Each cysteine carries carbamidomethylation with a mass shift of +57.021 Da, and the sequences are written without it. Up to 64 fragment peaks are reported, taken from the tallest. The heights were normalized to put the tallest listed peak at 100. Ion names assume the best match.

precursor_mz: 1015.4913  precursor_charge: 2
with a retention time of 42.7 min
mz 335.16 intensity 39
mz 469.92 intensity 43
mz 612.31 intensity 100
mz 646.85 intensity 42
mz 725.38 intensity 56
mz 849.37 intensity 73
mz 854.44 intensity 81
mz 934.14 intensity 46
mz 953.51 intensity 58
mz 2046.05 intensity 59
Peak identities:
| m/z | ion |
|---|---|
| 849.37 | y7 |
| 612.31 | b7 |
| 725.38 | b8 |
| 854.44 | b9 |
| 953.51 | b10 |
Leading candidate: GDPSAALLEVLDPEQNNTF
How sure: 90%
Competing matches: none found
Mods: none | Chemical formula: C88H136N22O33 | Intensity explained: 62% | Backbone bonds with an ion: 5 of 18 | Precursor neutral mass: 2028.968 Da | Cleavage: one end was not made by the enzyme | Residues the ladder does not order: G1-L7, L11-D12, P13-F19

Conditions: Sample origin: Myxococcus xanthus DK 1622. The sample: strain: DK1622 background; material: cells. Protein cleavage by trypsin. The peptide ions were fragmented by HCD; the mass spectrometer was Orbitrap Exploris 480.